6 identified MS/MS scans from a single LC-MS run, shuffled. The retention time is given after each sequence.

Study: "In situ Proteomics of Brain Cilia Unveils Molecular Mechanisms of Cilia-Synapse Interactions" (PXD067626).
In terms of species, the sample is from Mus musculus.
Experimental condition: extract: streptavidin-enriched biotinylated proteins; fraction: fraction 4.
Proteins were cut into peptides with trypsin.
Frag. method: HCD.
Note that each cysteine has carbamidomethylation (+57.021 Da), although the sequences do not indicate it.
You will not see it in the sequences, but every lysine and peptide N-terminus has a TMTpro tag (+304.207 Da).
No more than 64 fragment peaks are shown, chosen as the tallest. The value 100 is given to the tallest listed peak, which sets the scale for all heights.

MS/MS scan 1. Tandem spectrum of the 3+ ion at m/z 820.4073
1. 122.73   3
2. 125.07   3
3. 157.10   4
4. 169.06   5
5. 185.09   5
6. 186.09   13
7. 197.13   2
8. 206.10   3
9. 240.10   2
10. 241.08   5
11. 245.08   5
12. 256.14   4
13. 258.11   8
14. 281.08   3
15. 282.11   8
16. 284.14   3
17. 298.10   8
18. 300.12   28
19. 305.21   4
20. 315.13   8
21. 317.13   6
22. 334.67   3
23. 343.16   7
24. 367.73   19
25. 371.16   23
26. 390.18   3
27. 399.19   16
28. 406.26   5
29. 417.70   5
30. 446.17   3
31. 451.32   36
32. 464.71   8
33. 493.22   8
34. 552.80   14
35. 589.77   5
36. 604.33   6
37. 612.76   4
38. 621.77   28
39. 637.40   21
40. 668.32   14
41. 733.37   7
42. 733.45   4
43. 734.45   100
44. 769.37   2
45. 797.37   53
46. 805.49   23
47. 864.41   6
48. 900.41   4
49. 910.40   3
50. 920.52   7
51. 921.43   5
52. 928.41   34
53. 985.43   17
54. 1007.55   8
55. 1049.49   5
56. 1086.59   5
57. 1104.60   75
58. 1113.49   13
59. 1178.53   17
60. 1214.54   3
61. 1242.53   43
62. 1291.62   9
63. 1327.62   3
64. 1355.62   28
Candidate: TM[Oxidation]DEMGQEIPSDAPWK, probability 99%
Fragment annotation:
1. 122.73   3 (?)
2. 125.07   3 (?)
3. 157.10   4 (internal-PS-CO)
4. 169.06   5 (?)
5. 185.09   5 (internal-PS)
6. 186.09   13 (internal-GQ)
7. 197.13   2 (?)
8. 206.10   3 (?)
9. 240.10   2 (internal-QE-H2O)
10. 241.08   5 (?)
11. 245.08   5 (internal-DE)
12. 256.14   4 (internal-PW-CO)
13. 258.11   8 (internal-QE)
14. 281.08   3 (?)
15. 282.11   8 (internal-PSD-H2O)
16. 284.14   3 (internal-PW)
17. 298.10   8 (?)
18. 300.12   28 (internal-PSD)
19. 305.21   4 (whole tag)
20. 315.13   8 (internal-GQE)
21. 317.13   6 (internal-MGQ)
22. 334.67   3 (?)
23. 343.16   7 (?)
24. 367.73   19 (y3++)
25. 371.16   23 (internal-PSDA)
26. 390.18   3 (?)
27. 399.19   16 (?)
28. 406.26   5 (b1)
29. 417.70   5 (?)
30. 446.17   3 (internal-EMGQ)
31. 451.32   36 (y1)
32. 464.71   8 (?)
33. 493.22   8 (?)
34. 552.80   14 (y7++)
35. 589.77   5 (?)
36. 604.33   6 (b3-CH4SO)
37. 612.76   4 (?)
38. 621.77   28 (?)
39. 637.40   21 (y2)
40. 668.32   14 (b3)
41. 733.37   7 (b4-CH4SO)
42. 733.45   4 (?)
43. 734.45   100 (y3)
44. 769.37   2 (a4)
45. 797.37   53 (b4)
46. 805.49   23 (y4)
47. 864.41   6 (b5-CH4SO)
48. 900.41   4 (a5)
49. 910.40   3 (b5-H2O)
50. 920.52   7 (y5)
51. 921.43   5 (b6-CH4SO)
52. 928.41   34 (b5)
53. 985.43   17 (b6)
54. 1007.55   8 (y6)
55. 1049.49   5 (b7-CH4SO)
56. 1086.59   5 (y7-H2O)
57. 1104.60   75 (y7)
58. 1113.49   13 (b7)
59. 1178.53   17 (b8-CH4SO)
60. 1214.54   3 (a8)
61. 1242.53   43 (b8)
62. 1291.62   9 (b9-CH4SO)
63. 1327.62   3 (a9)
64. 1355.62   28 (b9)
tR = 67.2 min

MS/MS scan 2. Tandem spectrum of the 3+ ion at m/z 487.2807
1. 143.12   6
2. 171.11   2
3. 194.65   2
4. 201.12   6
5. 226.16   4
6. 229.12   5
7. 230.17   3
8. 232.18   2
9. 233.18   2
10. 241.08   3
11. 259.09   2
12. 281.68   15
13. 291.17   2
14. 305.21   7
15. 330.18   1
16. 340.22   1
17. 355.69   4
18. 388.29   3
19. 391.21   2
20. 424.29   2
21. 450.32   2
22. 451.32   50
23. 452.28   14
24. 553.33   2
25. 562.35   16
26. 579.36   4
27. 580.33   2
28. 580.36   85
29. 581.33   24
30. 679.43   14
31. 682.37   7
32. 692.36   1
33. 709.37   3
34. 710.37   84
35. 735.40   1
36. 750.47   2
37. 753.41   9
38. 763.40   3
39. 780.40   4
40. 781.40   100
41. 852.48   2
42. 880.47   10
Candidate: FEEAVEK, probability 99%
Fragment annotation:
1. 143.12   6 (internal-AV-CO)
2. 171.11   2 (internal-AV)
3. 194.65   2 (?)
4. 201.12   6 (internal-VE-CO)
5. 226.16   4 (y1++)
6. 229.12   5 (internal-VE)
7. 230.17   3 (?)
8. 232.18   2 (?)
9. 233.18   2 (?)
10. 241.08   3 (internal-EE-H2O)
11. 259.09   2 (internal-EE)
12. 281.68   15 (y2-H2O++)
13. 291.17   2 (?)
14. 305.21   7 (whole tag)
15. 330.18   1 (?)
16. 340.22   1 (y3++)
17. 355.69   4 (?)
18. 388.29   3 (?)
19. 391.21   2 (?)
20. 424.29   2 (a1)
21. 450.32   2 (?)
22. 451.32   50 (y1)
23. 452.28   14 (b1)
24. 553.33   2 (a2)
25. 562.35   16 (y2-H2O)
26. 579.36   4 (?)
27. 580.33   2 (?)
28. 580.36   85 (y2)
29. 581.33   24 (b2)
30. 679.43   14 (y3)
31. 682.37   7 (a3)
32. 692.36   1 (b3-H2O)
33. 709.37   3 (?)
34. 710.37   84 (b3)
35. 735.40   1 (?)
36. 750.47   2 (y4)
37. 753.41   9 (a4)
38. 763.40   3 (b4-H2O)
39. 780.40   4 (?)
40. 781.40   100 (b4)
41. 852.48   2 (a5)
42. 880.47   10 (b5)
tR = 45.9 min

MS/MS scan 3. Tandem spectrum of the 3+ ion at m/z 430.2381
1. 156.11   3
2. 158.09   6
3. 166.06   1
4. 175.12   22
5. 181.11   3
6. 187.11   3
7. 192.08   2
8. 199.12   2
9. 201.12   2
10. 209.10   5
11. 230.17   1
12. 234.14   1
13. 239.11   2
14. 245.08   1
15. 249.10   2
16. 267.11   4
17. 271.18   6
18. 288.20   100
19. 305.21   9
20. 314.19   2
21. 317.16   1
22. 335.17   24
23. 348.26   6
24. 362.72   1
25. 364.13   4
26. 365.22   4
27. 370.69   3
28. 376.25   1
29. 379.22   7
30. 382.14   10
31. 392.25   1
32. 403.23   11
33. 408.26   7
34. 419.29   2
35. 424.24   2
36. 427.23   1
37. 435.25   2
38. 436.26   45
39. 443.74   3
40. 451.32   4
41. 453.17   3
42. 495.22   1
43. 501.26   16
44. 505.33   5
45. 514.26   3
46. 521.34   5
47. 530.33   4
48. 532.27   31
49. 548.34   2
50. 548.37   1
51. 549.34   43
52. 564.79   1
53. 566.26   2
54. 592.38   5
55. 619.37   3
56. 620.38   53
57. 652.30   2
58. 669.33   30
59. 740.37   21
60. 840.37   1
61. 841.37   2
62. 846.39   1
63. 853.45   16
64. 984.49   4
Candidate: MLAHEDLR, probability 99%
Fragment annotation:
1. 156.11   3 (?)
2. 158.09   6 (y1-NH3)
3. 166.06   1 (?)
4. 175.12   22 (y1)
5. 181.11   3 (internal-AH-CO)
6. 187.11   3 (?)
7. 192.08   2 (?)
8. 199.12   2 (?)
9. 201.12   2 (?)
10. 209.10   5 (internal-AH)
11. 230.17   1 (?)
12. 234.14   1 (?)
13. 239.11   2 (internal-HE-CO)
14. 245.08   1 (internal-ED)
15. 249.10   2 (internal-HE-H2O)
16. 267.11   4 (internal-HE)
17. 271.18   6 (y2-NH3)
18. 288.20   100 (y2)
19. 305.21   9 (whole tag)
20. 314.19   2 (?)
21. 317.16   1 (?)
22. 335.17   24 (y5++)
23. 348.26   6 (?)
24. 362.72   1 (?)
25. 364.13   4 (internal-HED-H2O)
26. 365.22   4 (?)
27. 370.69   3 (y6++)
28. 376.25   1 (?)
29. 379.22   7 (b4++)
30. 382.14   10 (internal-HED)
31. 392.25   1 (?)
32. 403.23   11 (y3)
33. 408.26   7 (a1)
34. 419.29   2 (?)
35. 424.24   2 (precursor-H2O+++)
36. 427.23   1 (y7++)
37. 435.25   2 (?)
38. 436.26   45 (b1)
39. 443.74   3 (b5++)
40. 451.32   4 (?)
41. 453.17   3 (internal-AHED)
42. 495.22   1 (internal-HEDL)
43. 501.26   16 (b6++)
44. 505.33   5 (?)
45. 514.26   3 (y4-H2O)
46. 521.34   5 (a2)
47. 530.33   4 (?)
48. 532.27   31 (y4)
49. 548.34   2 (?)
50. 548.37   1 (?)
51. 549.34   43 (b2)
52. 564.79   1 (?)
53. 566.26   2 (?)
54. 592.38   5 (a3)
55. 619.37   3 (?)
56. 620.38   53 (b3)
57. 652.30   2 (y5-NH3)
58. 669.33   30 (y5)
59. 740.37   21 (y6)
60. 840.37   1 (?)
61. 841.37   2 (?)
62. 846.39   1 (?)
63. 853.45   16 (y7)
64. 984.49   4 (?)
tR = 31.5 min

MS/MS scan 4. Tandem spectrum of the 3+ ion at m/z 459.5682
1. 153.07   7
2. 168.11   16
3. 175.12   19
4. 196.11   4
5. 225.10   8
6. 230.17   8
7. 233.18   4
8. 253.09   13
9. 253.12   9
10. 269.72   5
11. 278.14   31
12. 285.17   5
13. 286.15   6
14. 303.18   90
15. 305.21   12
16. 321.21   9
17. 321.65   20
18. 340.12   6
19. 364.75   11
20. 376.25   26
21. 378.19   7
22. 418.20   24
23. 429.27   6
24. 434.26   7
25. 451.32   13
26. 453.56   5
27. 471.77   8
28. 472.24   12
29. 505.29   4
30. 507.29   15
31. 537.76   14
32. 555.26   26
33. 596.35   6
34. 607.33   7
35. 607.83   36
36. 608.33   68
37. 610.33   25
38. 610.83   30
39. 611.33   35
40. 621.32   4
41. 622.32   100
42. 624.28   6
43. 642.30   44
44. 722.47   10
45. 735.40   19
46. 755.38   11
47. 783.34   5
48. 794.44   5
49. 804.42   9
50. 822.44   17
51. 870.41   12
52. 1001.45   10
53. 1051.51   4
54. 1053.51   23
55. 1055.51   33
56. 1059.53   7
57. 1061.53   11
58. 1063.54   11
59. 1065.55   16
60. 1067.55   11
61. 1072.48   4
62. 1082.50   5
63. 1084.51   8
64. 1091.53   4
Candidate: AMDLSHDQR, probability 99%
Fragment annotation:
1. 153.07   7 (?)
2. 168.11   16 (?)
3. 175.12   19 (y1)
4. 196.11   4 (?)
5. 225.10   8 (internal-SH)
6. 230.17   8 (?)
7. 233.18   4 (?)
8. 253.09   13 (internal-HD)
9. 253.12   9 (?)
10. 269.72   5 (?)
11. 278.14   31 (y4++)
12. 285.17   5 (y2-H2O)
13. 286.15   6 (y2-NH3)
14. 303.18   90 (y2)
15. 305.21   12 (whole tag)
16. 321.21   9 (?)
17. 321.65   20 (y5++)
18. 340.12   6 (internal-SHD)
19. 364.75   11 (?)
20. 376.25   26 (b1)
21. 378.19   7 (y6++)
22. 418.20   24 (y3)
23. 429.27   6 (?)
24. 434.26   7 (?)
25. 451.32   13 (?)
26. 453.56   5 (precursor-H2O+++)
27. 471.77   8 (?)
28. 472.24   12 (?)
29. 505.29   4 (?)
30. 507.29   15 (b2)
31. 537.76   14 (b7++)
32. 555.26   26 (y4)
33. 596.35   6 (?)
34. 607.33   7 (?)
35. 607.83   36 (?)
36. 608.33   68 (?)
37. 610.33   25 (?)
38. 610.83   30 (?)
39. 611.33   35 (?)
40. 621.32   4 (?)
41. 622.32   100 (b3)
42. 624.28   6 (y5-H2O)
43. 642.30   44 (y5)
44. 722.47   10 (?)
45. 735.40   19 (b4)
46. 755.38   11 (y6)
47. 783.34   5 (?)
48. 794.44   5 (a5)
49. 804.42   9 (b5-H2O)
50. 822.44   17 (b5)
51. 870.41   12 (y7)
52. 1001.45   10 (y8)
53. 1051.51   4 (?)
54. 1053.51   23 (?)
55. 1055.51   33 (?)
56. 1059.53   7 (?)
57. 1061.53   11 (?)
58. 1063.54   11 (?)
59. 1065.55   16 (?)
60. 1067.55   11 (?)
61. 1072.48   4 (?)
62. 1082.50   5 (?)
63. 1084.51   8 (?)
64. 1091.53   4 (?)
tR = 15.1 min

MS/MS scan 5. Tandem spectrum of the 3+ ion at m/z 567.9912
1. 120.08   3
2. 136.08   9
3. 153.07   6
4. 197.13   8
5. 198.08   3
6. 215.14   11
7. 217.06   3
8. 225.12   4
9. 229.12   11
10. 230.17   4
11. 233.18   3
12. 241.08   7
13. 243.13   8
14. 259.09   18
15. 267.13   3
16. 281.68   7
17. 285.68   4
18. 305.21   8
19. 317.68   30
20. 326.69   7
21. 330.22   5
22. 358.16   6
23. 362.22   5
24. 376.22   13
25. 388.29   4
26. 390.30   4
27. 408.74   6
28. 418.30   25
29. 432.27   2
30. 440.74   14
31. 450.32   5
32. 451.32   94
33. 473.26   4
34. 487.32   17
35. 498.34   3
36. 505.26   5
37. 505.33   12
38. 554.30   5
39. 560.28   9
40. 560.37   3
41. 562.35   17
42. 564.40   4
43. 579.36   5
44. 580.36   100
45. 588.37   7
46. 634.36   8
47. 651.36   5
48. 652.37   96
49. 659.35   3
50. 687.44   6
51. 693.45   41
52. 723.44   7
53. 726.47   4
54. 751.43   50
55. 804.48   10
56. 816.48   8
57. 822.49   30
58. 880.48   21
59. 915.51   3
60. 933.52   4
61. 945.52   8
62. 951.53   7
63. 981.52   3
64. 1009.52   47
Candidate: ISM[Oxidation]VEELEK, probability 99%
Fragment annotation:
1. 120.08   3 (?)
2. 136.08   9 (?)
3. 153.07   6 (?)
4. 197.13   8 (?)
5. 198.08   3 (?)
6. 215.14   11 (internal-EL-CO)
7. 217.06   3 (?)
8. 225.12   4 (internal-EL-H2O)
9. 229.12   11 (internal-VE)
10. 230.17   4 (?)
11. 233.18   3 (?)
12. 241.08   7 (internal-EE-H2O)
13. 243.13   8 (internal-EL)
14. 259.09   18 (internal-EE)
15. 267.13   3 (?)
16. 281.68   7 (y2-H2O++)
17. 285.68   4 (?)
18. 305.21   8 (whole tag)
19. 317.68   30 (?)
20. 326.69   7 (?)
21. 330.22   5 (?)
22. 358.16   6 (internal-VEE)
23. 362.22   5 (?)
24. 376.22   13 (?)
25. 388.29   4 (?)
26. 390.30   4 (a1)
27. 408.74   6 (?)
28. 418.30   25 (b1)
29. 432.27   2 (?)
30. 440.74   14 (?)
31. 450.32   5 (?)
32. 451.32   94 (y1)
33. 473.26   4 (?)
34. 487.32   17 (b2-H2O)
35. 498.34   3 (?)
36. 505.26   5 (?)
37. 505.33   12 (b2)
38. 554.30   5 (?)
39. 560.28   9 (?)
40. 560.37   3 (?)
41. 562.35   17 (y2-H2O)
42. 564.40   4 (?)
43. 579.36   5 (?)
44. 580.36   100 (y2)
45. 588.37   7 (b3-CH4SO)
46. 634.36   8 (b3-H2O)
47. 651.36   5 (?)
48. 652.37   96 (b3)
49. 659.35   3 (?)
50. 687.44   6 (b4-CH4SO)
51. 693.45   41 (y3)
52. 723.44   7 (a4)
53. 726.47   4 (?)
54. 751.43   50 (b4)
55. 804.48   10 (y4-H2O)
56. 816.48   8 (b5-CH4SO)
57. 822.49   30 (y4)
58. 880.48   21 (b5)
59. 915.51   3 (?)
60. 933.52   4 (y5-H2O)
61. 945.52   8 (b6-CH4SO)
62. 951.53   7 (y5)
63. 981.52   3 (a6)
64. 1009.52   47 (b6)
tR = 58.5 min

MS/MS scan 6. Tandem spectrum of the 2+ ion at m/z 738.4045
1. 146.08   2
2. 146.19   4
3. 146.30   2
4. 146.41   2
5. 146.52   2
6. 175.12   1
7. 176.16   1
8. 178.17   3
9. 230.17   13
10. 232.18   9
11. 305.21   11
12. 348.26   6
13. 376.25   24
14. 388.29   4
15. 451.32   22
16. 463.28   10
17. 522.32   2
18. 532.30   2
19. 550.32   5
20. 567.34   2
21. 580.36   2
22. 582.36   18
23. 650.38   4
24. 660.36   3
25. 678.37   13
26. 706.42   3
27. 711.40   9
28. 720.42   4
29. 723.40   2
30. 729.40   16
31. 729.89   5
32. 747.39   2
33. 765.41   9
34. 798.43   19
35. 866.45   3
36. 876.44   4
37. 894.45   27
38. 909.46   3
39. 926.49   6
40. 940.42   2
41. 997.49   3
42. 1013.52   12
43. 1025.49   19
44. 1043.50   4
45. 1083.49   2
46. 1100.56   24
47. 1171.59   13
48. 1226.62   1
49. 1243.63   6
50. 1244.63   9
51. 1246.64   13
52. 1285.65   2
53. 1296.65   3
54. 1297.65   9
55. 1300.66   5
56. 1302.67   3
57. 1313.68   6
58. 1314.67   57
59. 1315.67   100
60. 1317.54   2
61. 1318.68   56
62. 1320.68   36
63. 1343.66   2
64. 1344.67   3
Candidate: ASSQSEMK, probability 99%
Fragment annotation:
1. 146.08   2 (?)
2. 146.19   4 (?)
3. 146.30   2 (?)
4. 146.41   2 (?)
5. 146.52   2 (?)
6. 175.12   1 (?)
7. 176.16   1 (?)
8. 178.17   3 (?)
9. 230.17   13 (?)
10. 232.18   9 (?)
11. 305.21   11 (whole tag)
12. 348.26   6 (a1)
13. 376.25   24 (b1)
14. 388.29   4 (?)
15. 451.32   22 (y1)
16. 463.28   10 (b2)
17. 522.32   2 (a3)
18. 532.30   2 (b3-H2O)
19. 550.32   5 (b3)
20. 567.34   2 (?)
21. 580.36   2 (?)
22. 582.36   18 (y2)
23. 650.38   4 (a4)
24. 660.36   3 (b4-H2O)
25. 678.37   13 (b4)
26. 706.42   3 (?)
27. 711.40   9 (y3)
28. 720.42   4 (?)
29. 723.40   2 (?)
30. 729.40   16 (precursor-H2O++)
31. 729.89   5 (precursor-NH3++)
32. 747.39   2 (b5-H2O)
33. 765.41   9 (b5)
34. 798.43   19 (y4)
35. 866.45   3 (a6)
36. 876.44   4 (b6-H2O)
37. 894.45   27 (b6)
38. 909.46   3 (y5-NH3)
39. 926.49   6 (y5)
40. 940.42   2 (?)
41. 997.49   3 (a7)
42. 1013.52   12 (y6)
43. 1025.49   19 (b7)
44. 1043.50   4 (?)
45. 1083.49   2 (?)
46. 1100.56   24 (y7)
47. 1171.59   13 (?)
48. 1226.62   1 (?)
49. 1243.63   6 (?)
50. 1244.63   9 (?)
51. 1246.64   13 (?)
52. 1285.65   2 (?)
53. 1296.65   3 (?)
54. 1297.65   9 (?)
55. 1300.66   5 (?)
56. 1302.67   3 (?)
57. 1313.68   6 (?)
58. 1314.67   57 (?)
59. 1315.67   100 (?)
60. 1317.54   2 (?)
61. 1318.68   56 (?)
62. 1320.68   36 (?)
63. 1343.66   2 (?)
64. 1344.67   3 (?)
tR = 15.4 min